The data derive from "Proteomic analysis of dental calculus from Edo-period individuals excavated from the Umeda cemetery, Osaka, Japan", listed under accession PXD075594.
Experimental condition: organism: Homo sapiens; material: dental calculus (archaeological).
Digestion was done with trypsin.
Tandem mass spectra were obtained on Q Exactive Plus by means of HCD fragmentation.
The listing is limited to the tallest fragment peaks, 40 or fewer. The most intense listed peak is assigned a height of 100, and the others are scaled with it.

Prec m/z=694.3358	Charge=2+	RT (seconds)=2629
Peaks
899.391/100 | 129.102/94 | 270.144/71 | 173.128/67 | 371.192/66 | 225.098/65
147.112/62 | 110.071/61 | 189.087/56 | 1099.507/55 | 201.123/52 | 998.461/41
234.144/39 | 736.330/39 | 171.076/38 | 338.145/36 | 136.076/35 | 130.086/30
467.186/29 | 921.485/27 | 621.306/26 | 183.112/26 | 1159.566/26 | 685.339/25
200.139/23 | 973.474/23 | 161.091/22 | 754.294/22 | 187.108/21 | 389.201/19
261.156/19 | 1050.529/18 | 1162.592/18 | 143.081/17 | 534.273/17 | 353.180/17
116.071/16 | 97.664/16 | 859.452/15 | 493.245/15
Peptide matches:
* [Acetyl]-SAHETADLTSVSK (90%)
Modifications: acetylation on the N-terminus; Precursor error: -4.1 ppm; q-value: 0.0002; Neutral mass: 1386.657 Da
Marked peaks: y1 at 147.112, y2 at 234.144, y9 at 921.485, y10 at 1050.529, b3 at 338.145, b4 at 467.186, b7 at 754.294, y1-H2O at 129.102, y1-NH3 at 130.086, y12-NH3++ at 621.306, imm(H) at 110.071